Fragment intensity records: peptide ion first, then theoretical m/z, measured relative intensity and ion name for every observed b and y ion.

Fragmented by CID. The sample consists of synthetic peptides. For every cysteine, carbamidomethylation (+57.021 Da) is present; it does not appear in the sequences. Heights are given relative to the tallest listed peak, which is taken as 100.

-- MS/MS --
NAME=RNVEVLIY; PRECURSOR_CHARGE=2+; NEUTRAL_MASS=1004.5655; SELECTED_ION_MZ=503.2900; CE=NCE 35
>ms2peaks
182.081; 47% "y1",
295.165; 48% "y2",
356.211; 12% "b6^2",
408.249; 5% "y3",
412.753; 73% "b7^2",
598.331; 8% "b5",
636.360; 1% "y5",
711.415; 81% "b6",
824.499; 100% "b7"

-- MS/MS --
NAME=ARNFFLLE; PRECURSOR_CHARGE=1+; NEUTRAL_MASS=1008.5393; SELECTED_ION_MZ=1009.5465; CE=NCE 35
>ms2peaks
342.188; 4% "b3",
489.257; 9% "b4",
521.297; 5% "y4",
636.325; 15% "b5",
749.409; 39% "b6",
862.493; 100% "b7",
938.509; 2% "y7"

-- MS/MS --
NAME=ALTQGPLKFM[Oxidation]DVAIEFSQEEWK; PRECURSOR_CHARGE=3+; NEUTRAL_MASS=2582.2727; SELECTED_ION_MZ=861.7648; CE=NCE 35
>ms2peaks
286.176; 1% "b3",
333.192; 18% "y2",
403.688; 2% "y6^2",
462.235; 14% "y3",
471.256; 6% "b5",
477.222; 2% "y7^2",
478.782; 2% "b9^2",
541.743; 2% "y8^2",
552.299; 5% "b10^2",
568.309; 2% "b6",
591.277; 26% "y4",
598.285; 8% "y9^2",
609.813; 8% "b11^2",
633.804; 12% "y10^2",
659.347; 24% "b12^2",
681.393; 11% "b7",
683.338; 5% "y11^2",
694.866; 54% "b13^2",
719.336; 34% "y5",
740.851; 5% "y12^2",
751.408; 46% "b14^2",
806.368; 66% "y6",
809.488; 19% "b8",
814.369; 7% "y13^2",
815.929; 100% "b15^2",
887.903; 3% "y14^2",
889.463; 39% "b16^2",
932.979; 43% "b17^2",
951.951; 7% "y15^2",
953.436; 72% "y7",
956.556; 7% "b9",
997.009; 21% "b18^2",
1008.493; 4% "y16^2",
1057.019; 7% "y17^2",
1061.530; 57% "b19^2",
1082.479; 57% "y8",
1085.530; 12% "y18^2",
1103.592; 5% "b10",
1126.051; 80% "b20^2",
1149.559; 3% "y19^2",
1195.563; 27% "y9",
1200.083; 4% "y20^2",
1219.091; 87% "b21^2",
1266.600; 22% "y10",
1317.687; 11% "b12",
1365.668; 2% "y11",
1388.724; 7% "b13",
1480.695; 2% "y12",
1501.808; 5% "b14"

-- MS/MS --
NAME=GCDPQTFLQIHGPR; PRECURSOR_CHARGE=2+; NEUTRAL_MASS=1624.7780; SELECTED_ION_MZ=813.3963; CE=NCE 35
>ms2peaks
272.172; 1% "y2",
329.193; 9% "y3",
466.252; 13% "y4",
534.801; 2% "y9^2",
579.336; 10% "y5",
647.357; 100% "y11^2",
659.245; 3% "b6",
704.870; 9% "y12^2",
707.395; 14% "y6",
784.886; 2% "y13^2",
806.314; 3% "b7",
820.479; 12% "y7",
919.398; 7% "b8",
967.547; 12% "y8",
1047.456; 4% "b9",
1068.595; 13% "y9",
1160.541; 6% "b10",
1196.653; 2% "y10",
1293.706; 5% "y11",
1297.599; 11% "b11",
1354.621; 2% "b12",
1408.733; 1% "y12",
1451.674; 1% "b13"

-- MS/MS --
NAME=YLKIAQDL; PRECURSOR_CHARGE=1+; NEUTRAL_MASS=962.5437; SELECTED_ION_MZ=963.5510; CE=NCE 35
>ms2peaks
375.187; 2% "y3",
405.250; 17% "b3",
446.225; 2% "y4",
518.334; 78% "b4",
559.309; 10% "y5",
589.371; 49% "b5",
687.404; 52% "y6",
717.429; 57% "b6",
800.488; 3% "y7",
832.456; 100% "b7"

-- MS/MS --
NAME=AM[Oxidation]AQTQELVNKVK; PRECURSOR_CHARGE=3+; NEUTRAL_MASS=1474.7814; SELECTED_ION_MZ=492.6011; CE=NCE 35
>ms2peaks
219.080; 6% "b2",
290.117; 1% "b3",
350.739; 2% "y6^2",
418.175; 1% "b4",
479.290; 3% "y8^2",
519.223; 2% "b5",
529.814; 5% "y9^2",
587.388; 4% "y5",
593.843; 9% "y10^2",
629.362; 100% "y11^2",
700.472; 2% "y6",
702.879; 9% "y12^2",
776.324; 2% "b7",
829.514; 1% "y7"

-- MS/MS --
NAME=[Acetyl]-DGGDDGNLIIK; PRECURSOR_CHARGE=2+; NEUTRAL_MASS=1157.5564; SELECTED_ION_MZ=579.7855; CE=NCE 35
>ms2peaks
215.066; 4% "b2",
260.197; 39% "y2",
272.088; 9% "b3",
300.708; 4% "y5^2",
329.218; 5% "y6^2",
373.281; 27% "y3",
386.732; 4% "y7^2",
387.115; 10% "b4",
444.245; 11% "y8^2",
472.756; 14% "y9^2",
486.365; 23% "y4",
501.267; 100% "y10^2",
502.142; 67% "b5",
559.163; 23% "b6",
600.408; 6% "y5",
657.429; 42% "y6",
673.206; 28% "b7",
772.456; 34% "y7",
786.290; 30% "b8",
887.483; 14% "y8",
899.374; 41% "b9",
944.505; 3% "y9",
1001.526; 5% "y10",
1012.458; 50% "b10"

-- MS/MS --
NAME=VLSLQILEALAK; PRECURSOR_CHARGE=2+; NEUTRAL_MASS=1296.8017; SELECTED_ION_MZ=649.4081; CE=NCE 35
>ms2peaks
213.160; 12% "b2",
218.150; 12% "y2",
300.192; 8% "b3",
331.234; 10% "y3",
402.271; 19% "y4",
413.276; 4% "b4",
443.274; 2% "y8^2",
531.314; 26% "y5",
541.334; 14% "b5",
543.332; 9% "y10^2",
599.874; 8% "y11^2",
644.398; 14% "y6",
654.419; 3% "b6",
757.482; 29% "y7",
767.503; 15% "b7",
885.540; 41% "y8",
896.545; 8% "b8",
967.582; 13% "b9",
998.624; 12% "y9",
1080.666; 31% "b10",
1085.656; 100% "y10",
1151.703; 11% "b11",
1198.741; 1% "y11"

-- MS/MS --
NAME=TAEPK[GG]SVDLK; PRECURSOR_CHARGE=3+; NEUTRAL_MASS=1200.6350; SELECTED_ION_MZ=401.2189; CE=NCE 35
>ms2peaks
147.113; 4% "y1",
173.092; 45% "b2",
237.650; 1% "y4^2",
260.197; 69% "y2",
281.166; 2% "y5^2",
302.135; 34% "b3",
321.166; 29% "b5^2",
364.682; 6% "b6^2",
375.224; 16% "y3",
414.217; 4% "b7^2",
450.761; 100% "y7^2",
471.730; 30% "b8^2",
474.292; 14% "y4",
515.282; 18% "y8^2",
528.272; 2% "b9^2",
550.801; 9% "y9^2",
561.324; 41% "y5",
641.325; 24% "b5",
728.357; 1% "b6"